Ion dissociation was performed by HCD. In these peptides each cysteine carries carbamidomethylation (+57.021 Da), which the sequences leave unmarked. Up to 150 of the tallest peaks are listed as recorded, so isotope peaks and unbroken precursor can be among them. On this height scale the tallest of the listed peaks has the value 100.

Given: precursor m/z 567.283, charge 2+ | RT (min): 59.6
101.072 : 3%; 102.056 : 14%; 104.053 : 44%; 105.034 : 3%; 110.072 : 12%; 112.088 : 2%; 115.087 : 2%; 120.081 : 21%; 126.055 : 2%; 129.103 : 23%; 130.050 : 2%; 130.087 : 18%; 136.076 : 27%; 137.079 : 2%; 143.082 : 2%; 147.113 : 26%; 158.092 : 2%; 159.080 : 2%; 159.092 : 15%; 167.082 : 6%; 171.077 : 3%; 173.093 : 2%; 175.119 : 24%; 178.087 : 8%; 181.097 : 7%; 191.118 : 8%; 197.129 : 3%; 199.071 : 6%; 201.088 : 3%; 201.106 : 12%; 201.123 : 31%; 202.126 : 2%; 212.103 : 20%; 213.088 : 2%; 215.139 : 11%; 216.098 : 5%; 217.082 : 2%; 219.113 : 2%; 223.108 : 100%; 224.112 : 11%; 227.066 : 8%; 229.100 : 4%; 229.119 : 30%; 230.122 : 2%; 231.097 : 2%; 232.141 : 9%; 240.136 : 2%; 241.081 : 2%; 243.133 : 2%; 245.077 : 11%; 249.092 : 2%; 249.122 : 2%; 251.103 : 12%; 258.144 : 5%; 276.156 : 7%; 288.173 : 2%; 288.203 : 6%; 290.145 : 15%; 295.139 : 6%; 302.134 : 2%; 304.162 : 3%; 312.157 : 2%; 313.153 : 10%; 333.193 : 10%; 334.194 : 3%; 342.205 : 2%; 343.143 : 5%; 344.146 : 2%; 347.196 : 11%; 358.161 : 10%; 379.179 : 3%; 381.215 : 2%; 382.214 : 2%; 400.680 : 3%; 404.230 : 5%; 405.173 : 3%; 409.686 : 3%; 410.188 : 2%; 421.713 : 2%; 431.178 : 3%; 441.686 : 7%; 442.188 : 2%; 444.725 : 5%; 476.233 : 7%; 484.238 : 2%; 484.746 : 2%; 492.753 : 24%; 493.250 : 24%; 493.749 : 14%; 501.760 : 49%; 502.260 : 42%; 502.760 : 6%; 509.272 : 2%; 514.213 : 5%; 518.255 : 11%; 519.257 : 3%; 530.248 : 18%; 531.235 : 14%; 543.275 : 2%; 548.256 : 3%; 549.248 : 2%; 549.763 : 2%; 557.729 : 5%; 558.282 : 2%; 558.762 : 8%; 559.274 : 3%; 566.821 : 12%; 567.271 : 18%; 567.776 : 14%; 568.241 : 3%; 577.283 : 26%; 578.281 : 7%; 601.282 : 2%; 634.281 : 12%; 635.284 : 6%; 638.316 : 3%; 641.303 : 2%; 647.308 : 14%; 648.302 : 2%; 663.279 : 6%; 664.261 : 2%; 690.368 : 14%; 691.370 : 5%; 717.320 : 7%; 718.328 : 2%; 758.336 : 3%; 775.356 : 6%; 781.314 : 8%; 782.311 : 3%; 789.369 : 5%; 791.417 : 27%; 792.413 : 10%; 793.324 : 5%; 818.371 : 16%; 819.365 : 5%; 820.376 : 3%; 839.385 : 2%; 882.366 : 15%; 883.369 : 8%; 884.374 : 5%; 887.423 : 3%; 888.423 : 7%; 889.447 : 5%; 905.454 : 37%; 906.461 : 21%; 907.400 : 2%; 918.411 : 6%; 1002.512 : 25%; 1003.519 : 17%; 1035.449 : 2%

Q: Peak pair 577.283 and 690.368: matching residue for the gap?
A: The separation is 113.085, consistent with leucine or isoleucine (L/I) at residue mass 113.084.

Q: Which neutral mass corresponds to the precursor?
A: 1132.551 Da, calculated as (m/z − 1.00728) × 2.

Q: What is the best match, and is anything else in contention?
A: MPNTLTEAEK [0.99]

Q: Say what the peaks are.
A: 102.06: imm(E), 104.05: imm(M), 129.10: y1-H2O, 130.09: y1-NH3, 147.11: y1, 201.11: a2, 229.10: b2, 258.14: y2-H2O, 276.16: y2, 295.14: internal-PNT-H2O, 302.13: internal-TEA, 313.15: internal-PNT, 343.14: b3, 344.15: b3 isotope, 347.20: y3, 431.18: internal-TEAE, 444.73: y8-NH3²⁺, 476.23: y4, 492.75: y9-H2O²⁺, 493.25: y9-NH3²⁺, 493.75: y9-NH3²⁺ isotope, 501.76: y9²⁺, 502.26: y9²⁺ isotope, 502.76: y9²⁺ 2nd isotope, 558.28: parent-H2O²⁺, 558.76: parent-NH3²⁺, 559.27: y5-H2O, 577.28: y5, 578.28: y5 isotope, 641.30: b6-NH3, 690.37: y6, 691.37: y6 isotope, 791.42: y7, 888.42: y8-NH3, 905.45: y8, 906.46: y8 isotope, 1002.51: y9, 1003.52: y9 isotope
Probably co-isolated: SYTM[+15.9949]DDAWK/2 at m/z 566.74, with 251.10: b2, 333.19: y2, 404.23: y3, 519.26: y4, 634.28: y5, 781.31: y6, 882.37: y7